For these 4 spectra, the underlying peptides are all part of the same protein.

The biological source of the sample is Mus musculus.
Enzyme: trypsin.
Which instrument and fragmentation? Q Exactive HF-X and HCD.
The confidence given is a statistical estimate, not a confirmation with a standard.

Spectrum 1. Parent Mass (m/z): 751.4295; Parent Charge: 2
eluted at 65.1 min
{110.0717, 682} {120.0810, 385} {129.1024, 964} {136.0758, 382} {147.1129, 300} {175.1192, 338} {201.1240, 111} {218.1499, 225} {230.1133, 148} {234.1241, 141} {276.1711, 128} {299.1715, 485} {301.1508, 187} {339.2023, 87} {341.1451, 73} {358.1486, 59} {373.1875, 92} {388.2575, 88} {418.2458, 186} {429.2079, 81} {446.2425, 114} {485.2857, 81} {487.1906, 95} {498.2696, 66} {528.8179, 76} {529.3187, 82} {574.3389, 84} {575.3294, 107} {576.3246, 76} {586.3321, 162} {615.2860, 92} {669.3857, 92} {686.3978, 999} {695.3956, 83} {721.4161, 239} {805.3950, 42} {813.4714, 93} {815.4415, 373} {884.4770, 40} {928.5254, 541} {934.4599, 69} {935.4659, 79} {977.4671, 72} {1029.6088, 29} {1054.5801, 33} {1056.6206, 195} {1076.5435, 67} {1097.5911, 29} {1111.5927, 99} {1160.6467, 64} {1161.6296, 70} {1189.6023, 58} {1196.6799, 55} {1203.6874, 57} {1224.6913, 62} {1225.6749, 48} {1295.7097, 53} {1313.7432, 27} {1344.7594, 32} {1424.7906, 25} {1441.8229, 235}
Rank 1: IANFKIEPPGLFR
Posterior probability: 0.99
Peaks accounted for:
{110.0717, 682} [n/a] {120.0810, 385} [imm(F)] {129.1024, 964} [n/a] {136.0758, 382} [n/a] {147.1129, 300} [n/a] {175.1192, 338} [y1] {201.1240, 111} [n/a] {218.1499, 225} [n/a] {230.1133, 148} [n/a] {234.1241, 141} [n/a] {276.1711, 128} [n/a] {299.1715, 485} [b3] {301.1508, 187} [n/a] {339.2023, 87} [n/a] {341.1451, 73} [n/a] {358.1486, 59} [n/a] {373.1875, 92} [n/a] {388.2575, 88} [n/a] {418.2458, 186} [y3-NH3] {429.2079, 81} [n/a] {446.2425, 114} [b4] {485.2857, 81} [n/a] {487.1906, 95} [n/a] {498.2696, 66} [n/a] {528.8179, 76} [y9++] {529.3187, 82} [y9++ isotope] {574.3389, 84} [b5] {575.3294, 107} [n/a] {576.3246, 76} [n/a] {586.3321, 162} [n/a] {615.2860, 92} [n/a] {669.3857, 92} [n/a] {686.3978, 999} [y6] {695.3956, 83} [n/a] {721.4161, 239} [n/a] {805.3950, 42} [n/a] {813.4714, 93} [n/a] {815.4415, 373} [y7] {884.4770, 40} [n/a] {928.5254, 541} [y8] {934.4599, 69} [n/a] {935.4659, 79} [n/a] {977.4671, 72} [n/a] {1029.6088, 29} [n/a] {1054.5801, 33} [n/a] {1056.6206, 195} [y9] {1076.5435, 67} [n/a] {1097.5911, 29} [n/a] {1111.5927, 99} [n/a] {1160.6467, 64} [n/a] {1161.6296, 70} [n/a] {1189.6023, 58} [n/a] {1196.6799, 55} [n/a] {1203.6874, 57} [y10] {1224.6913, 62} [n/a] {1225.6749, 48} [n/a] {1295.7097, 53} [n/a] {1313.7432, 27} [n/a] {1344.7594, 32} [n/a] {1424.7906, 25} [n/a] {1441.8229, 235} [n/a]

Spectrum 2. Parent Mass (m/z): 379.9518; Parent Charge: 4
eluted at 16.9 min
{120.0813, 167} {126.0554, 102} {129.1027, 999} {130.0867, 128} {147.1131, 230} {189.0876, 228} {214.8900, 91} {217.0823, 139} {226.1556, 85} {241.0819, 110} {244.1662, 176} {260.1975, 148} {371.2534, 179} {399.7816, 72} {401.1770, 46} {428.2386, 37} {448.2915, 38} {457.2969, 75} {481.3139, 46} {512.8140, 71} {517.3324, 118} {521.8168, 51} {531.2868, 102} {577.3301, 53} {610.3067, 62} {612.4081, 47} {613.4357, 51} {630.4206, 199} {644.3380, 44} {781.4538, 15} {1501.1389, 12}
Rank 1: SEEEEDGKLKKPK
Posterior probability: 0.99
Peaks accounted for:
{120.0813, 167} [n/a] {126.0554, 102} [n/a] {129.1027, 999} [y1-H2O] {130.0867, 128} [y1-NH3] {147.1131, 230} [y1] {189.0876, 228} [a2] {214.8900, 91} [n/a] {217.0823, 139} [b2] {226.1556, 85} [y2-H2O] {241.0819, 110} [n/a] {244.1662, 176} [y2] {260.1975, 148} [n/a] {371.2534, 179} [n/a] {399.7816, 72} [y7++] {401.1770, 46} [n/a] {428.2386, 37} [n/a] {448.2915, 38} [y8-H2O++] {457.2969, 75} [y8++] {481.3139, 46} [n/a] {512.8140, 71} [y9-H2O++] {517.3324, 118} [n/a] {521.8168, 51} [y9++] {531.2868, 102} [n/a] {577.3301, 53} [y10-H2O++] {610.3067, 62} [n/a] {612.4081, 47} [n/a] {613.4357, 51} [y5] {630.4206, 199} [n/a] {644.3380, 44} [n/a] {781.4538, 15} [n/a] {1501.1389, 12} [n/a]

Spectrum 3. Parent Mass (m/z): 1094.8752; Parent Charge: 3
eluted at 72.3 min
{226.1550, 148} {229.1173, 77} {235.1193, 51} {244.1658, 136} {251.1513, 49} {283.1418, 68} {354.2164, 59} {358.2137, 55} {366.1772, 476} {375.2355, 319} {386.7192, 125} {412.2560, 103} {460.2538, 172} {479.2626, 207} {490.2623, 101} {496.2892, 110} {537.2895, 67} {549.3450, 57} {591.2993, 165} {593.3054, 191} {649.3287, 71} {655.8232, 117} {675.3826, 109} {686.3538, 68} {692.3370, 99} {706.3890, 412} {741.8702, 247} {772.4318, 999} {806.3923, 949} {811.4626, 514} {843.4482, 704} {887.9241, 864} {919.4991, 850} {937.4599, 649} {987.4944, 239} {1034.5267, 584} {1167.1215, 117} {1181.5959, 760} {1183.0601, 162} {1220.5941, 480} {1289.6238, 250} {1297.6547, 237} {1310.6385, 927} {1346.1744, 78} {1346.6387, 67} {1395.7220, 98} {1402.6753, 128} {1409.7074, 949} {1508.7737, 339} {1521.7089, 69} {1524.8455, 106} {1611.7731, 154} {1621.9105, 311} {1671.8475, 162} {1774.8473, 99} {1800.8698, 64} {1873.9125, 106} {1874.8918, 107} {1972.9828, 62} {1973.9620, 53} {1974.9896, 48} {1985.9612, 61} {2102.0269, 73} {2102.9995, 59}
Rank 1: VEHINLHPELDGQEYVVEFDFPGKDSIR
Posterior probability: 0.99
Peaks accounted for:
{226.1550, 148} [n/a] {229.1173, 77} [b2] {235.1193, 51} [int HP] {244.1658, 136} [n/a] {251.1513, 49} [int HI] {283.1418, 68} [n/a] {354.2164, 59} [n/a] {358.2137, 55} [n/a] {366.1772, 476} [b3] {375.2355, 319} [y3] {386.7192, 125} [y7++] {412.2560, 103} [n/a] {460.2538, 172} [y8++] {479.2626, 207} [b4] {490.2623, 101} [y4] {496.2892, 110} [n/a] {537.2895, 67} [n/a] {549.3450, 57} [n/a] {591.2993, 165} [y10++] {593.3054, 191} [b5] {649.3287, 71} [b11++] {655.8232, 117} [y11++] {675.3826, 109} [y6] {686.3538, 68} [n/a] {692.3370, 99} [n/a] {706.3890, 412} [b6] {741.8702, 247} [b13++] {772.4318, 999} [y7] {806.3923, 949} [b14++] {811.4626, 514} [n/a] {843.4482, 704} [b7] {887.9241, 864} [b15++] {919.4991, 850} [y8] {937.4599, 649} [b16++] {987.4944, 239} [n/a] {1034.5267, 584} [y9] {1167.1215, 117} [n/a] {1181.5959, 760} [y10] {1183.0601, 162} [n/a] {1220.5941, 480} [y21++] {1289.6238, 250} [n/a] {1297.6547, 237} [b11] {1310.6385, 927} [y11] {1346.1744, 78} [n/a] {1346.6387, 67} [n/a] {1395.7220, 98} [n/a] {1402.6753, 128} [y24++] {1409.7074, 949} [y12] {1508.7737, 339} [y13] {1521.7089, 69} [n/a] {1524.8455, 106} [n/a] {1611.7731, 154} [b14] {1621.9105, 311} [n/a] {1671.8475, 162} [y14] {1774.8473, 99} [b15] {1800.8698, 64} [y15] {1873.9125, 106} [b16] {1874.8918, 107} [n/a] {1972.9828, 62} [b17] {1973.9620, 53} [n/a] {1974.9896, 48} [n/a] {1985.9612, 61} [y17] {2102.0269, 73} [b18] {2102.9995, 59} [n/a]

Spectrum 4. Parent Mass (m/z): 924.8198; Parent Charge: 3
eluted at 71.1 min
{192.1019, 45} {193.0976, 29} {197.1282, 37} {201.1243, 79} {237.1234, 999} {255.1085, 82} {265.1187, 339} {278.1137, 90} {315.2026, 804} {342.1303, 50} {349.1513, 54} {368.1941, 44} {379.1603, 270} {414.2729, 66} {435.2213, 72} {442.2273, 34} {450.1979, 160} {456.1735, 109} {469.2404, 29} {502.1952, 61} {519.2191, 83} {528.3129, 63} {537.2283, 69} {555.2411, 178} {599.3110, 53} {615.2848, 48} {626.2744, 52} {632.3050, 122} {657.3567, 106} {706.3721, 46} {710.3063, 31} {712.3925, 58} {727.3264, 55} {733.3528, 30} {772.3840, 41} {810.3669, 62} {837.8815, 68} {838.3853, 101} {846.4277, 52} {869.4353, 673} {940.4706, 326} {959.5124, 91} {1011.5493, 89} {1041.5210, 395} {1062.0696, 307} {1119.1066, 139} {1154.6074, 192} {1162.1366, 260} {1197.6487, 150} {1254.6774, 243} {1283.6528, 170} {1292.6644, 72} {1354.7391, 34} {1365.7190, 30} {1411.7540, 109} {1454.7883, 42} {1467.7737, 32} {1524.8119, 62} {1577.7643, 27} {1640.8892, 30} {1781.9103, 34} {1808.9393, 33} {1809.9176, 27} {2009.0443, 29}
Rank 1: TYNASITLQQQLKELTAPDENVPAK
Posterior probability: 0.99
Peaks accounted for:
{192.1019, 45} [n/a] {193.0976, 29} [n/a] {197.1282, 37} [int VP] {201.1243, 79} [y2-NH3] {237.1234, 999} [a2] {255.1085, 82} [n/a] {265.1187, 339} [b2] {278.1137, 90} [int YN] {315.2026, 804} [y3] {342.1303, 50} [int PDE] {349.1513, 54} [int YNA] {368.1941, 44} [n/a] {379.1603, 270} [b3] {414.2729, 66} [y4] {435.2213, 72} [y8++] {442.2273, 34} [n/a] {450.1979, 160} [b4] {456.1735, 109} [int PDEN] {469.2404, 29} [n/a] {502.1952, 61} [n/a] {519.2191, 83} [b5-H2O] {528.3129, 63} [y5] {537.2283, 69} [b5] {555.2411, 178} [int PDENV] {599.3110, 53} [n/a] {615.2848, 48} [n/a] {626.2744, 52} [n/a] {632.3050, 122} [b6-H2O] {657.3567, 106} [y6] {706.3721, 46} [y13++] {710.3063, 31} [n/a] {712.3925, 58} [n/a] {727.3264, 55} [n/a] {733.3528, 30} [b7-H2O] {772.3840, 41} [y7] {810.3669, 62} [n/a] {837.8815, 68} [n/a] {838.3853, 101} [n/a] {846.4277, 52} [b8-H2O] {869.4353, 673} [y8] {940.4706, 326} [y9] {959.5124, 91} [n/a] {1011.5493, 89} [y18++] {1041.5210, 395} [y10] {1062.0696, 307} [y19++] {1119.1066, 139} [n/a] {1154.6074, 192} [y11] {1162.1366, 260} [y21++] {1197.6487, 150} [y22++] {1254.6774, 243} [y23++] {1283.6528, 170} [y12] {1292.6644, 72} [n/a] {1354.7391, 34} [n/a] {1365.7190, 30} [n/a] {1411.7540, 109} [y13] {1454.7883, 42} [n/a] {1467.7737, 32} [n/a] {1524.8119, 62} [y14] {1577.7643, 27} [n/a] {1640.8892, 30} [n/a] {1781.9103, 34} [n/a] {1808.9393, 33} [n/a] {1809.9176, 27} [n/a] {2009.0443, 29} [n/a]

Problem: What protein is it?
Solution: DNA topoisomerase 1 (Top1, Q04750).

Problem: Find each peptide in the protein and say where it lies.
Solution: SEEEEDGKLKKPK (167-179), IANFKIEPPGLFR (352-364), VEHINLHPELDGQEYVVEFDFPGKDSIR (511-538), TYNASITLQQQLKELTAPDENVPAK (593-617).

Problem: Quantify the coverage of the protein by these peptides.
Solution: 79 of 767 residues, which is 10%.